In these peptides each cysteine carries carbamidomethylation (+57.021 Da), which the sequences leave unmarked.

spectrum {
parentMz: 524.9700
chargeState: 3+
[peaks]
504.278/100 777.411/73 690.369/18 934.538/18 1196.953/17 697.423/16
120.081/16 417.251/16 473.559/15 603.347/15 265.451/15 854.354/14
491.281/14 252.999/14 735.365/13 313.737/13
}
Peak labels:
504.28 → y4
777.41 → y7
697.42 → b7
417.25 → y3
603.35 → y5
Peptide: LLAQTLGVSSVSELR
Chance of being right: 90%
Alternatives: -
PTMs: none; Monoisotopic mass: 1571.8883 Da; Matched intensity: 57%; Cleavages seen: 5 of 14; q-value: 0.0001; Stretches of unproven order: L1-G7, E13-R15

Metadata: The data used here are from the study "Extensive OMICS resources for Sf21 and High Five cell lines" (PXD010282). The study covers Spodoptera frugiperda and Trichoplusia ni. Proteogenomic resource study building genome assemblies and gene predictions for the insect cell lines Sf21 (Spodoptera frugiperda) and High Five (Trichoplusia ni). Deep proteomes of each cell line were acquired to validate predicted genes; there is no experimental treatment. The sample: strain: High Five; material: cells; extract: tryptic peptides, high pH reversed-phase prefractionated; method: MaxQuant Andromeda peak list, HCD FTMS. The sample was digested using trypsin. Charge deconvolution was applied to those fragments whose charge was readable.